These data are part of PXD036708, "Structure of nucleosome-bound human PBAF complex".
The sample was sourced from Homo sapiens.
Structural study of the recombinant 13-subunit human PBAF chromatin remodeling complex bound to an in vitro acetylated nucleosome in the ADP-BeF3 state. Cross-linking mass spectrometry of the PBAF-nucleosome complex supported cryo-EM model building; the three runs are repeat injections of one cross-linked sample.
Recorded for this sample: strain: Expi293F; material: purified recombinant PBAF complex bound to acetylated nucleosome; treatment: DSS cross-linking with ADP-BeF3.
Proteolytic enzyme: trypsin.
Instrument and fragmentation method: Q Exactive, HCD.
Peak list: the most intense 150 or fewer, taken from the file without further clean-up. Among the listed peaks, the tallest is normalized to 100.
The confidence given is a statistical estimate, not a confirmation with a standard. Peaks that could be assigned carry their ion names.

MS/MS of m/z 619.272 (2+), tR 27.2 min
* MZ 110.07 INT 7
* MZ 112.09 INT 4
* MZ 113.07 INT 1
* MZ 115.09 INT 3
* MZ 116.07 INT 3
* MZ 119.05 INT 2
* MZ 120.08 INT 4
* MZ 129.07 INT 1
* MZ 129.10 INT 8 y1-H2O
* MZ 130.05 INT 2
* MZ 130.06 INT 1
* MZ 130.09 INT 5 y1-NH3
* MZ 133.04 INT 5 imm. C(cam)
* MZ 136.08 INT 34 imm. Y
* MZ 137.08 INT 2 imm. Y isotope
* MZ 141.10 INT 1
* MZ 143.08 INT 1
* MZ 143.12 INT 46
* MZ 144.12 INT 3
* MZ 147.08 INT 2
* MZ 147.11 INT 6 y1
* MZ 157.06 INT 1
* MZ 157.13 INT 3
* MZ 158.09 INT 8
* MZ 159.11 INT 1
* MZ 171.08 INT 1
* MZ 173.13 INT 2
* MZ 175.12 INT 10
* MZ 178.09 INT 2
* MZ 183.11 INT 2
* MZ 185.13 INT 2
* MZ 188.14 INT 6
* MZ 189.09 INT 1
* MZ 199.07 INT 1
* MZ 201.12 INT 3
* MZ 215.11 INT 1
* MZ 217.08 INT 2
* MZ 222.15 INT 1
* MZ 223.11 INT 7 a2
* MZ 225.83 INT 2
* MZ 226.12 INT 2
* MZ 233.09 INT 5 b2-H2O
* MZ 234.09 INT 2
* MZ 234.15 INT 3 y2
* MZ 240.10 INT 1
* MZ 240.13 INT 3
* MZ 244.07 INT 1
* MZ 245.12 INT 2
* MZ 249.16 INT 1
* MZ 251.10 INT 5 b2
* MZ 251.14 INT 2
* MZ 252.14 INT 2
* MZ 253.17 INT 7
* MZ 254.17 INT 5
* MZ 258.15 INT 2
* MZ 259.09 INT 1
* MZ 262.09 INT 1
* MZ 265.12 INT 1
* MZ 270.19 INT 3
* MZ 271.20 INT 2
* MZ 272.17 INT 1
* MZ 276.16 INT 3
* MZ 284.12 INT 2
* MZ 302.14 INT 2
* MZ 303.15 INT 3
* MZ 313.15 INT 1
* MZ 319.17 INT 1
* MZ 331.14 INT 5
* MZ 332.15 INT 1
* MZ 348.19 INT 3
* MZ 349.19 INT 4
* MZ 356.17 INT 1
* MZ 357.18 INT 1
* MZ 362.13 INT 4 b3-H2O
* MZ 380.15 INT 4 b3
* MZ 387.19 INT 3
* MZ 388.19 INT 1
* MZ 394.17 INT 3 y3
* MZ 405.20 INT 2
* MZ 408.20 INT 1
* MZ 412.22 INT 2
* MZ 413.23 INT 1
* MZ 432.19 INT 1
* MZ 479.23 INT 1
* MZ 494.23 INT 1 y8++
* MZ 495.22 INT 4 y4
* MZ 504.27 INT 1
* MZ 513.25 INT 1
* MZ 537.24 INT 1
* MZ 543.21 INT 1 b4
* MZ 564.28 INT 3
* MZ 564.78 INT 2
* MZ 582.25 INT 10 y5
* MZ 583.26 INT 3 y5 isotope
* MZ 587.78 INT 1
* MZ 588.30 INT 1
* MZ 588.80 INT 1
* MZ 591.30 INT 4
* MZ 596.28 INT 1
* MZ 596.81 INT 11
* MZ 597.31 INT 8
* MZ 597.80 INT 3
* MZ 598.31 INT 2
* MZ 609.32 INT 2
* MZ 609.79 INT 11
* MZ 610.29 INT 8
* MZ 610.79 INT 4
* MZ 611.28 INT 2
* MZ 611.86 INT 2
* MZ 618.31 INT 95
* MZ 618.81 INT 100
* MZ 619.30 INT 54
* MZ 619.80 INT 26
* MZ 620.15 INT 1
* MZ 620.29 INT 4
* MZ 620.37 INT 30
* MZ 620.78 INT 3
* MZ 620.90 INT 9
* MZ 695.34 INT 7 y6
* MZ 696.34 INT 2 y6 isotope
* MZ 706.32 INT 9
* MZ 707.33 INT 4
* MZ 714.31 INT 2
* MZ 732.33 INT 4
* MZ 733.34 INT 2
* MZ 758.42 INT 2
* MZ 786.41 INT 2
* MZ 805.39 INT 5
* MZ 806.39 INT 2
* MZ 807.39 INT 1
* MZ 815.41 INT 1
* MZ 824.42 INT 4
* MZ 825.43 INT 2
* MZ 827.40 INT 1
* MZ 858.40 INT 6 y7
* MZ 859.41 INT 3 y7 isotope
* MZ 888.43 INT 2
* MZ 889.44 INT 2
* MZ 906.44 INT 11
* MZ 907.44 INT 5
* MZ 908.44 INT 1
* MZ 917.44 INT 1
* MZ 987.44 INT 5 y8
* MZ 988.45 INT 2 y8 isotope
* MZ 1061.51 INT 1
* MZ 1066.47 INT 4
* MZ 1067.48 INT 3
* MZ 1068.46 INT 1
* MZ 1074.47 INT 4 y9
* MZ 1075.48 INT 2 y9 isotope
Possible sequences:
- YSEYLSTC(+57.02)SK | 99%
Modified residues: carbamidomethylation on C8
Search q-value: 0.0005
Source protein: AT-rich interactive domain-containing protein 2 (ARID2, Q68CP9)
Position in protein: 546-555
Species: Homo sapiens
Neutral mass: 1236.529 Da
Peptide ends: one end was not made by the enzyme
Order taken from the database: none